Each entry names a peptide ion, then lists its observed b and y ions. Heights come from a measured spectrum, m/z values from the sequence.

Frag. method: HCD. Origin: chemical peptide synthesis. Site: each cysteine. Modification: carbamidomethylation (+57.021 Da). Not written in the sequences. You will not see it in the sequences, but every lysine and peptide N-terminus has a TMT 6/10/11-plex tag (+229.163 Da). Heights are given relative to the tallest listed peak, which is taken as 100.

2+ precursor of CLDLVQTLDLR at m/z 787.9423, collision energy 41
(288.20 100)(y2+) (618.31 52)(b3+) (175.12 33)(y1+) (731.40 33)(b4+) (390.20 20)(b1+)
(830.46 20)(b5+) (957.57 14)(y8+) (958.52 8)(b6+) (503.28 6)(b2+) (1072.60 4)(y9+)
(1287.68 4)(b9+) (844.49 3)(y7+) (1059.57 3)(b7+) (1185.68 3)(y10+) (1400.77 3)(b10+)
(403.23 2)(y3+) (745.42 2)(y6+) (617.36 1)(y5+)

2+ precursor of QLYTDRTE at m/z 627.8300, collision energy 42
(405.21 100)(y3+) (358.23 95)(b1+) (471.31 76)(b2+) (850.45 45)(b5+) (634.38 43)(b3+)
(249.11 27)(y2+) (897.43 27)(y7+) (148.06 20)(y1+) (503.78 15)(b6++) (621.28 15)(y5+)
(735.42 15)(b4+) (784.35 14)(y6+) (520.24 13)(y4+)

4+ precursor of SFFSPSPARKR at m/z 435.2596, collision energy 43
(464.27 100)(b2+) (317.20 64)(b1+) (611.34 30)(b3+) (175.12 25)(y1+) (428.79 18)(y5++)
(520.83 16)(y7++) (698.37 14)(b4+) (472.30 9)(y6++) (564.35 5)(y8++) (286.19 4)(y5+++)
(711.41 4)(y10++) (380.26 2)(y4++) (532.38 2)(y2+)

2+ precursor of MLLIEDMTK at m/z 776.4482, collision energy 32
(376.28 100)(y1+) (587.38 88)(b3+) (361.21 82)(b1+) (608.36 77)(y3+) (474.29 74)(b2+)
(965.52 70)(y6+) (944.53 65)(b6+) (852.43 64)(y5+) (700.46 57)(b4+) (1078.60 44)(y7+)
(1191.69 39)(y8+) (829.51 35)(b5+) (723.39 32)(y4+) (477.32 24)(y2+)

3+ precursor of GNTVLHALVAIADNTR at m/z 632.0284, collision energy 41
(714.43 100)(b5+) (601.35 72)(b4+) (426.25 53)(b6++) (502.28 38)(b3+) (461.77 33)(b7++)
(390.21 31)(y3+) (760.39 29)(y7+) (859.46 25)(y8+) (972.55 20)(y9+) (1043.58 18)(y10+)
(175.12 14)(y1+) (689.36 12)(y6+) (576.27 10)(y5+) (518.31 7)(b8++) (401.23 5)(b2+)
(276.17 4)(y2+) (505.24 3)(y4+) (1180.64 3)(y11+) (603.36 2)(b10++) (851.49 2)(b6+)
(567.85 1)(b9++)

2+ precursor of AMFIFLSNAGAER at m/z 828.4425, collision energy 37
(579.32 100)(b3+) (301.21 97)(b1+) (692.40 92)(b4+) (432.25 84)(b2+) (839.47 80)(b5+)
(175.12 76)(y1+) (964.48 71)(y9+) (1224.64 54)(y11+) (1355.68 48)(y12+) (1077.57 43)(y10+)
(952.55 33)(b6+) (817.42 30)(y8+) (704.33 29)(y7+) (503.26 17)(y5+) (1039.58 15)(b7+)
(1481.77 13)(b12+) (617.30 11)(y6+) (612.82 9)(y11++) (1153.63 8)(b8+) (304.16 6)(y2+)
(1281.69 5)(b10+) (375.20 4)(y3+) (1352.72 4)(b11+)

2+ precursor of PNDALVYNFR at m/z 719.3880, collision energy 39
(175.12 100)(y1+) (556.29 66)(b3+) (740.41 53)(b5+) (882.48 51)(y7+) (627.33 34)(b4+)
(839.48 32)(b6+) (322.19 13)(y2+) (599.29 10)(y4+) (436.23 7)(y3+) (441.27 7)(b2+)
(698.36 7)(y5+) (1002.55 6)(b7+) (1116.59 6)(b8+) (997.51 5)(y8+) (1111.55 3)(y9+)

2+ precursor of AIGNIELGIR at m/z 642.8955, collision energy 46
(585.36 100)(b4+) (175.12 67)(y1+) (301.21 62)(b1+) (458.31 36)(y4+) (827.48 27)(b6+)
(471.31 26)(b3+) (698.44 26)(b5+) (414.29 23)(b2+) (345.22 10)(y3+) (871.50 10)(y8+)
(587.35 9)(y5+) (984.58 7)(y9+) (288.20 6)(y2+) (700.44 5)(y6+) (940.57 3)(b7+)
(997.59 3)(b8+) (814.48 2)(y7+)

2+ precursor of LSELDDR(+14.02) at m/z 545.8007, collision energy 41
(304.16 100)(y2+) (189.13 78)(y1+) (559.33 22)(b3+) (343.25 17)(b1+) (787.44 16)(b5+)
(430.29 10)(b2+) (672.41 6)(b4+) (748.35 6)(y6+) (532.27 5)(y4+) (902.47 5)(b6+)
(419.19 3)(y3+) (661.32 2)(y5+)

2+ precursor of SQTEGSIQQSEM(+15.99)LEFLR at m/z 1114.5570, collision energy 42
(175.12 100)(y1+) (819.40 94)(b6+) (317.20 80)(b1+) (445.26 71)(b2+) (675.35 57)(b4+)
(435.27 55)(y3+) (732.37 46)(b5+) (932.49 44)(b7+) (546.31 42)(b3+) (1060.55 36)(b8+)
(677.40 21)(y5+) (288.20 17)(y2+) (564.31 13)(y4+) (1188.61 12)(b9+) (1275.64 5)(b10+)
(1404.68 5)(b11+)

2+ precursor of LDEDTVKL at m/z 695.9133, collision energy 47
(702.35 100)(b4+) (458.28 87)(b2+) (489.36 43)(y2+) (343.25 40)(b1+) (803.40 28)(b5+)
(587.32 20)(b3+) (689.48 14)(y4+) (630.37 13)(b7++) (588.43 11)(y3+) (902.47 7)(b6+)
(933.55 2)(y6+) (1048.57 2)(y7+)

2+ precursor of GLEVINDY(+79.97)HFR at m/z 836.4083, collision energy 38
(529.32 100)(b3+) (702.28 94)(y4+) (175.12 69)(y1+) (628.39 65)(b4+) (970.54 65)(b7+)
(287.19 45)(b1+) (400.28 36)(b2+) (741.47 32)(b5+) (322.19 25)(y2+) (1044.43 20)(y7+)
(931.35 19)(y6+) (1143.50 18)(y8+) (1213.57 18)(b8+) (459.25 15)(y3+) (675.82 15)(b9++)
(855.51 14)(b6+) (817.30 11)(y5+) (1272.54 8)(y9+) (749.35 6)(b10++) (1385.62 6)(y10+)
(1350.63 4)(b9+)

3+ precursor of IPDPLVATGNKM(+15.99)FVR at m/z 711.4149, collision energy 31
(343.25 100)(b1+) (789.46 86)(y12++) (555.33 85)(b3+) (895.50 77)(y14++) (175.12 15)(y1+)
(765.47 12)(b5+) (652.39 8)(b4+) (979.56 7)(b14++) (634.85 4)(y9++) (1268.70 4)(y9+)
(599.33 3)(y8++) (782.98 3)(b11++) (935.58 3)(b7+) (1096.61 3)(y7+) (1197.66 3)(y8+)
(274.19 2)(y2+) (421.26 2)(y3+) (846.97 2)(y13++) (930.03 2)(b13++) (548.81 1)(y7++)
(856.49 1)(b12++) (1367.77 1)(y10+)

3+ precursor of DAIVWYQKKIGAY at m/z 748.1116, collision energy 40
(529.32 100)(b3+) (416.23 90)(b2+) (628.39 82)(b4+) (345.20 76)(b1+) (814.47 22)(b5+)
(780.48 15)(y5+) (731.93 11)(b8++) (807.97 10)(y9++) (977.53 9)(b6+) (714.93 8)(y8++)
(633.40 7)(y7++) (857.51 6)(y10++) (949.57 6)(y12++) (1105.59 6)(b7+) (182.08 5)(y1+)
(1137.74 5)(y6+) (1265.80 5)(y7+) (1428.86 5)(y8+) (569.37 4)(y6++) (1614.94 3)(y9+)
(253.12 2)(y2+) (914.05 2)(y11++) (1462.85 1)(b8+)